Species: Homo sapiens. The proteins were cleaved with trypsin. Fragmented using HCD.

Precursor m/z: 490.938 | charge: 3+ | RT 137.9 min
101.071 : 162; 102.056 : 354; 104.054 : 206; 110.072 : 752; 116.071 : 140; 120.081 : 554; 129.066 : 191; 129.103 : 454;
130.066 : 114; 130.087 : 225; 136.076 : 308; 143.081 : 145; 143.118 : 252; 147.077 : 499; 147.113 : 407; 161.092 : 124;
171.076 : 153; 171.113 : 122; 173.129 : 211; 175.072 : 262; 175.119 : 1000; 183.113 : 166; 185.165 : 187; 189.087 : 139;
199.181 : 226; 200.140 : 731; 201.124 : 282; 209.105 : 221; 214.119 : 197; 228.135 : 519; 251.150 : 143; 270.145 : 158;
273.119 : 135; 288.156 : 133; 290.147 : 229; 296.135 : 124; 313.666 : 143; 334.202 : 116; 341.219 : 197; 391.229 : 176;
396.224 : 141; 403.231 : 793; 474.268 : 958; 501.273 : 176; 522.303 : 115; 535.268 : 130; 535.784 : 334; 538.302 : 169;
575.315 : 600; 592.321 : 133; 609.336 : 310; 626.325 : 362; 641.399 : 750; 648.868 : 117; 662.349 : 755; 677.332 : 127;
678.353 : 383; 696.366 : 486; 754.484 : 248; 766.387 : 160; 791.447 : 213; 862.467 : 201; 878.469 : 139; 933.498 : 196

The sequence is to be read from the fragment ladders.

The precursor's neutral mass is 1469.792 Da, given m/z 490.938 and charge 3+.

From the C-terminus, the y series, with water plus one proton (19.018) as its origin:
y1 175.119: +156.101 = R
y2 290.147: +115.028 = D
y3 403.231: +113.084 = L/I
y4 474.268: +71.037 = A
y5 575.315: +101.047 = T
y6 662.349: +87.034 = S
y8 862.467: +200.118 = maybe L/I + S, or T + V; order not shown
y9 933.498: +71.031 = A
Final y -> MH+: 537.30 = an unassigned stretch

The b series goes from the N-terminus, and its starting value is a proton (1.007):
b2 175.072: +174.065 = perhaps S + S
b3 288.156: +113.084 = L/I
b5 538.302: +250.146 = maybe H + L/I; order not shown
b6 609.336: +71.034 = A
b7 696.366: +87.030 = S

Given the precursor mass, the b ion at 696.366 and the y ion at 662.349 break bonds that are 113.09 apart: L/I

That gives [gap 174.065]L[gap 250.146]ASLSTALDR; these steps do not settle the rest. L stands for leucine or isoleucine, which have the same mass.

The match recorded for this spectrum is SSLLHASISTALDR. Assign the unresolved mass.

174.065: SS, 174.064 by calculation
250.146: LH, 250.143 by calculation
Whole peptide: calculated 1469.784 Da, measured 1469.792.

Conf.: confident
Fragment matches: 175.119 [y1 +R], 290.147 [y2 +D], 403.231 [y3 +L], 474.268 [y4 +A], 575.315 [y5 +T], 662.349 [y6 +S], 862.467 [y8 +SI], 933.498 [y9 +A], 535.784 [y10++ +H], 592.321 [y11++ +L], 648.868 [y12++ +L], 175.072 [b2 +SS], 288.156 [b3 +L], 538.302 [b5 +LH], 609.336 [b6 +A], 696.366 [b7 +S], 273.119 [y2-NH3], 270.145 [b3-H2O], 678.353 [b7-H2O], 791.447 [b8-H2O], 396.224 [b8-H2O++], 878.469 [b9-H2O], 147.077 [a2], 161.092 [int ST-CO], 171.076 [int ST-H2O], 173.129 [int SL-CO], 183.113 [int SL-H2O], 189.087 [int ST], 201.124 [int SL], 209.105 [int HA], 251.150 [int LH], 296.135 [int HAS], 110.072 [Imm-H]